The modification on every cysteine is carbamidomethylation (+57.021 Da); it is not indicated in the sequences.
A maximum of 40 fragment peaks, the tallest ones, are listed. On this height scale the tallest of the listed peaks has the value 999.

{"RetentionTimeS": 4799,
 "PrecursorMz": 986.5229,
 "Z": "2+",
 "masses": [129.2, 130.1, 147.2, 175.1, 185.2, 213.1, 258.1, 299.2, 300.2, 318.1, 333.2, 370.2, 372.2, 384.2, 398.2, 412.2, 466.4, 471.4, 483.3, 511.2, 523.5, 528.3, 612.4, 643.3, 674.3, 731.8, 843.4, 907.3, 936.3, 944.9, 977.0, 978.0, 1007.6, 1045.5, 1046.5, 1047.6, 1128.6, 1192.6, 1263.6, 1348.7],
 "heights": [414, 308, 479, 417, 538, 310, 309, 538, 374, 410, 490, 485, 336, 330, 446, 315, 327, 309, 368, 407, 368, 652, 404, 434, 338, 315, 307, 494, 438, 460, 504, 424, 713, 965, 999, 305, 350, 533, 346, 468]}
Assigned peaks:
ion	m/z
y1	147.2
y5	528.3
y6	643.3
y12	1348.7
y13^2	731.8
b2	213.1
b5	398.2
b6	511.2
a2	185.2
a5	370.2
a6	483.3
Possible peptides:
1) VLGGAILGDQEYIDGPVQK: 90%
Elemental formula: C88H142N22O29; Calculated monoisotopic mass: 1971.0313 Da; Error: -0.0 ppm; Explained intensity: 28%; Bond coverage: 7 of 18; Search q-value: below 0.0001; Protein match: O-succinylhomoserine sulfhydrylase (metZ, I7FEA6); Protein positions: 228-246

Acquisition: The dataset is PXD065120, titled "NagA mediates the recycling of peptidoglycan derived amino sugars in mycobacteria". The sample is from Mycolicibacterium smegmatis. Digestion was done with trypsin. The measurements were made on Orbitrap Fusion. The fragment scans are low resolution (about ±0.5 m/z).